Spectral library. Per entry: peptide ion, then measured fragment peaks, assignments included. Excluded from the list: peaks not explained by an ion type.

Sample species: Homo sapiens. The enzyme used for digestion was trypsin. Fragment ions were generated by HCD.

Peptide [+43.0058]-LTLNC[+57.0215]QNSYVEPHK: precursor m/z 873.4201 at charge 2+
129.102,272 = a1
147.113,81 = y1
157.097,277 = b1
187.144,252 = internal-TL-CO
197.128,119 = internal-TL-H2O
215.139,181 = internal-TL
235.119,398 = internal-PH
240.134,353 = b2-H2O
258.145,455 = b2
266.161,79 = y2-H2O
275.081,101 = internal-NC[+57.0215]
284.172,294 = y2
289.097,81 = internal-C[+57.0215]Q
329.182,102 = internal-TLN
353.218,166 = b3-H2O
363.214,129 = y3-H2O
381.224,999 = y3
403.140,119 = internal-NC[+57.0215]Q
492.257,215 = y4-H2O
510.268,191 = y4
609.337,144 = y5
772.399,115 = y6
859.430,134 = y7
973.476,197 = y8
1084.507,124 = y9-NH3
1261.564,184 = y10
1375.605,172 = y11
Estimated confidence: 99%

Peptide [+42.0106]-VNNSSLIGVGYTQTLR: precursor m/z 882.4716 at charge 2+
136.076,244 = immonium Y
175.119,287 = y1
238.117,165 = b2-H2O
256.129,97 = b2
457.204,123 = b4
526.227,216 = b5-H2O
544.232,99 = b5
639.311,225 = b6-H2O
838.443,563 = y7
937.505,140 = y8
994.529,999 = y9
1107.614,409 = y10
1220.712,130 = y11
1307.738,133 = y12
1508.781,87 = y14
Estimated confidence: 99%